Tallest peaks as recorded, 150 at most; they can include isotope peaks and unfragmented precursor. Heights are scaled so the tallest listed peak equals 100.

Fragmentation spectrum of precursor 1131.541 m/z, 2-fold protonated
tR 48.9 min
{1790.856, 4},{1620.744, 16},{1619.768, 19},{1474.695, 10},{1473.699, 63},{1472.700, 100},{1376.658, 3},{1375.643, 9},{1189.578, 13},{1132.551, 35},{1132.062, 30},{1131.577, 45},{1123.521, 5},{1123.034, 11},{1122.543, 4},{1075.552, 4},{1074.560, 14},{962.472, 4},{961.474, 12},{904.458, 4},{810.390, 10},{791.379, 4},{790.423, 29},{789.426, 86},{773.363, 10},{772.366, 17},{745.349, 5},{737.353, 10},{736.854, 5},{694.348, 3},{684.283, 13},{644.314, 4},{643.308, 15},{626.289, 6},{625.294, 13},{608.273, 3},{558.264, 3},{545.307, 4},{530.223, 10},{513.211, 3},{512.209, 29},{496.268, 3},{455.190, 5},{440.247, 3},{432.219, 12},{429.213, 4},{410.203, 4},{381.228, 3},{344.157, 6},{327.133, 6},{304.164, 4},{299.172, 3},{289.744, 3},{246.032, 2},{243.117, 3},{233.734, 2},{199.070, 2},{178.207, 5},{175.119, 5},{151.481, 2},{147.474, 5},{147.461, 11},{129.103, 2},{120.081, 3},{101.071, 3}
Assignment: ESQQGLFPGEDLGDPFLQER
Probability correct: 99%
Mods: none
Calculated mass: 2261.0600 Da
Matched intensity: 74%
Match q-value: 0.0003
Measured neutral mass: 2261.067 Da
Interpreted peaks: 1472.700 y13; 789.426 y6; 1473.699 y13 13C; 790.423 y6 13C; 512.209 b5-H2O; 1619.768 y14; 772.366 b7-H2O; 1620.744 y14 13C; 643.308 b6; 1074.560 y9; 1189.578 y10; 625.294 b6-H2O; 961.474 y8; 432.219 y3; 1123.034 precursor-NH3++; 530.223 b5; 773.363 b7-H2O 13C; 1474.695 y13 13C2; 810.390 y14++; 1375.643 y12; 327.133 b3-H2O; 344.157 int SQQ; 626.289 b6-NH3; 455.190 b4-H2O; 736.854 y13++; 175.119 y1; 1123.521 precursor-NH3++ 13C; 1122.543 precursor-H2O++; 644.314 b6 13C; 545.307 y4; 304.164 y2; 904.458 y7; 962.472 y8 13C; 1075.552 y9 13C; 299.172 int QGL; 1376.658 y12 13C; 513.211 b5-H2O 13C; 101.071 immonium Q; 120.081 immonium F; 199.070 b2-H2O

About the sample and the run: Recorded for this sample: run type: standard; material: synthetic tryptic peptide pool. The mass spectrometer used was Orbitrap Fusion ETD, with HCD as the fragmentation method. Material: synthetic peptides.